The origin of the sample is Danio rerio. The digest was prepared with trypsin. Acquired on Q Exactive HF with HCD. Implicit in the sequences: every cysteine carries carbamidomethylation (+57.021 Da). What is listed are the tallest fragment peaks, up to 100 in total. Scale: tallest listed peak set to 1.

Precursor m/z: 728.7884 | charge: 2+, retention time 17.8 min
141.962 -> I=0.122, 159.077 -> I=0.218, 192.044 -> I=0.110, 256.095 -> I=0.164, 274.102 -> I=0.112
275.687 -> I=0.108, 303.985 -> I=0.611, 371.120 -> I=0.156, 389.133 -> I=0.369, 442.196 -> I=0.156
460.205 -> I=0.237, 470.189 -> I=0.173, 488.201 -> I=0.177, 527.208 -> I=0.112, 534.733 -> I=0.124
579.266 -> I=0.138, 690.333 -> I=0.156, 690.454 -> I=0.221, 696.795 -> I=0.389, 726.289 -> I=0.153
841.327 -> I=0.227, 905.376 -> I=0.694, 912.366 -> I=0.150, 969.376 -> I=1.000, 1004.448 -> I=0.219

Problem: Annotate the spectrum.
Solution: 579.266 is y4, 726.289 is y5 +M(+15.99), 841.327 is y6 +D, 912.366 is y7 +A, 969.376 is y8 +G, 534.733 is y9++ +V, 159.077 is b2 +GT, 274.102 is b3 +D, 389.133 is b4 +D, 488.201 is b5 +V, 1004.448 is y9-CH4SO, 256.095 is b3-H2O, 371.120 is b4-H2O, 470.189 is b5-H2O, 527.208 is b6-H2O, 460.205 is a5, 696.795 is prec-CH4SO++

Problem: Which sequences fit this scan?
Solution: GTDDVGADM(+15.99)QEM(+15.99)R (almost certain, 99%)

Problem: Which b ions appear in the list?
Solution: b2, b3, b4 and b5.

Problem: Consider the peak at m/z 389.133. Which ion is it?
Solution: That's b4 at m/z 389.133, in other words the first 4 residues (GTDD), charge 1+.